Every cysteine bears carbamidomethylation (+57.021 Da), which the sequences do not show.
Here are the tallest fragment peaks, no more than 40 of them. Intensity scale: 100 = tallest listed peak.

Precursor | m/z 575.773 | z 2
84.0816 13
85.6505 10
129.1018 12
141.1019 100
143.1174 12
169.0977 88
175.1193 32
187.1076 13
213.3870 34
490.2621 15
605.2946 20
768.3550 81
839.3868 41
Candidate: VDPAYDEVSR 99%
Molecular formula: C49H75N13O19
Share of listed intensity explained: 83%
Bond coverage: 5 of 9
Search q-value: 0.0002
Fragment ions: internal PA-CO at 141.1019, internal PA at 169.0977, y1+ at 175.1193, a2+ at 187.1076, y4+ at 490.2621, y5+ at 605.2946, y6+ at 768.3550, y7+ at 839.3868

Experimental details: The sample analysed here came from Microbacterium sp. LEw-1055. Sample conditions: strain: Viu22. Enzyme: trypsin. MS/MS acquired on Q Exactive HF.